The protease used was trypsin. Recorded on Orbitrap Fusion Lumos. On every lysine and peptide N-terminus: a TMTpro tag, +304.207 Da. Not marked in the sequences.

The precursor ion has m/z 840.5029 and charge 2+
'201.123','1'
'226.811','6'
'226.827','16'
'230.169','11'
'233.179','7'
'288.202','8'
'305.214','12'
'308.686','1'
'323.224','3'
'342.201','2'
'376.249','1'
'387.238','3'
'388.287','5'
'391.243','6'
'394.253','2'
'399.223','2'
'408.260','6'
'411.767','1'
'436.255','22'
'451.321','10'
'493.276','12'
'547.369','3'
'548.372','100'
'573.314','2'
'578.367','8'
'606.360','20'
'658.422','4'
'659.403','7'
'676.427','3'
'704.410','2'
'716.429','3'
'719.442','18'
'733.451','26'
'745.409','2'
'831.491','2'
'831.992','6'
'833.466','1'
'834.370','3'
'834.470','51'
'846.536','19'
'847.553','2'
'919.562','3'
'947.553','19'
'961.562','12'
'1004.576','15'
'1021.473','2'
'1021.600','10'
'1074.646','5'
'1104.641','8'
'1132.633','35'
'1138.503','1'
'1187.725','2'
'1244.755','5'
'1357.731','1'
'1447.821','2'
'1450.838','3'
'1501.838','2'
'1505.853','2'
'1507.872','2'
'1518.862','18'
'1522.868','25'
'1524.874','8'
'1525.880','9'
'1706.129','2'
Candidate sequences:
#1 MGLLDIGQPK [0.99]
Theoretical neutral mass: 1678.9937 Da; Mass error: -1.5 ppm; Intensity explained: 72%; Bond coverage: 9 of 9; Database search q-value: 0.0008; Measured neutral mass: 1678.991 Da; Peptide ends: one end was not made by the enzyme
Peak labels: y1 at 451.321; y2 at 548.372; y3 at 676.427; y4 at 733.451; y5 at 846.536; y6 at 961.562; y7 at 1074.646; y8 at 1187.725; y9 at 1244.755; b1 at 436.255; b2 at 493.276; b3 at 606.360; b4 at 719.442; b5 at 834.470; b6 at 947.553; b7 at 1004.576; b8 at 1132.633; y3-H2O at 658.422; y3-NH3 at 659.403; y4-NH3 at 716.429; a1 at 408.260; a3 at 578.367; a6 at 919.562; a8 at 1104.641; p-H2O 2+ at 831.491; p-NH3 2+ at 831.992; int LLD at 342.201; int GLLD at 399.223; whole tag at 305.214